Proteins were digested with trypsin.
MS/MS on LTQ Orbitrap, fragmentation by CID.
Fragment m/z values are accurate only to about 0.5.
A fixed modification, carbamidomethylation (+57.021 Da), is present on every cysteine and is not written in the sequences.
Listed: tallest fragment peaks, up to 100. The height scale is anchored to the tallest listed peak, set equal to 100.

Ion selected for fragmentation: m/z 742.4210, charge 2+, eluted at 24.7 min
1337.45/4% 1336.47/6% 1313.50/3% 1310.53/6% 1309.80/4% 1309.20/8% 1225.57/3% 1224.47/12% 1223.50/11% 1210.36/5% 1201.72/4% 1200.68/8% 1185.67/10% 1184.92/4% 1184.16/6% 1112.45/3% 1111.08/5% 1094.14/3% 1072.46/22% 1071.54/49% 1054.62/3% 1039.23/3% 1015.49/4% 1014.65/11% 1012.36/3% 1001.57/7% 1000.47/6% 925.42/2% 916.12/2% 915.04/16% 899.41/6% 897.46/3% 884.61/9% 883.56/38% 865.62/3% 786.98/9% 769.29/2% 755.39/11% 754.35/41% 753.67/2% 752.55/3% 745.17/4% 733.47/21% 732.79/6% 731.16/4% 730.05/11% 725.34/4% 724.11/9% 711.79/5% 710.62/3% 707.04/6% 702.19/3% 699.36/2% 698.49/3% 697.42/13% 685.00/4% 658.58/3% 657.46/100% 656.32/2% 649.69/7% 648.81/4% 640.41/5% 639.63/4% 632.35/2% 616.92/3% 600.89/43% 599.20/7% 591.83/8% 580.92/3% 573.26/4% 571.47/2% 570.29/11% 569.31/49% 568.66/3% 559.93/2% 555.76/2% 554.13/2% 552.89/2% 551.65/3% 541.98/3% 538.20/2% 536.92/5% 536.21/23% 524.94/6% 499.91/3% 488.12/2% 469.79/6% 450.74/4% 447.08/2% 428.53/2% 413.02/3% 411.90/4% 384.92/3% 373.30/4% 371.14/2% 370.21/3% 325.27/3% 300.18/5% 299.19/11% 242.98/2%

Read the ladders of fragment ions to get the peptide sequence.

Neutral precursor mass: 1482.827 Da, from m/z 742.4210 at charge 2+.

y-ion ladder, read starting at the C-terminus, from H2O plus a proton (19.018):
y(n) 373.30: +354.28 = a stretch of undetermined residues
y(n) 569.31: +196.01 = possibly P + V
y(n) 697.42: +128.11 = K/Q
y(n) 754.35: +56.93 = G
y(n) 883.56: +129.21 = E
y(n) 1014.65: +131.09 = M
y(n) 1071.54: +56.89 = G
y(n) 1200.68: +129.14 = E
Delta (MH+ - last y): 283.15 = possibly P + W

The b-ion series, read from the N-terminus, with a start of 1.007 (one proton):
b(n) 730.05: +729.04 = a stretch of undetermined residues
b(n) 1012.36: +282.31 = a stretch of undetermined residues
b(n) 1309.80: +297.44 = possibly C(+57.02) + H
Difference between MH+ less water and the last b ion: 156.02 = R

Between the cleavages of b 1012.36 and y 569.31, by the precursor mass: 96.83 = P
Between the cleavages of b 1012.36 and y 373.30, by the precursor mass: 99.18 = V
Between the cleavages of b 1309.80 and y 373.30, by the precursor mass: 198.26 = possibly P + T, or V + V

Result: [283.15 Da]EGMEG(K/Q)PV[198.26 Da]R, incomplete where a mass is shown.

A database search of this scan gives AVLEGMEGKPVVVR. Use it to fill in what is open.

283.15: AVL, 283.190 by calculation
198.26: VV, 198.137 by calculation
Calculated mass 1482.823 Da; observed 1482.827 Da.

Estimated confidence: very strong
Peaks accounted for: 373.30 is y3 | 569.31 is y5 | 697.42 is y6 | 754.35 is y7 | 883.56 is y8 | 1014.65 is y9 | 1071.54 is y10 | 536.21 is y10^2+ | 1200.68 is y11 | 600.89 is y11^2+ | 657.46 is y12^2+ | 730.05 is b7 | 1012.36 is b10 | 1309.80 is b13 | 591.83 is y11-H2O^2+ | 769.29 is b8-H2O | 897.46 is b9-H2O | 573.26 is a6 | 733.47 is prec-H2O^2+ | 570.29 is y5 M+1 | 698.49 is y6 M+1 | 731.16 is b7 M+1 | 755.39 is y7 M+1 | 884.61 is y8 M+1 | 1015.49 is y9 M+1 | 1072.46 is y10 M+1 | 1201.72 is y11 M+1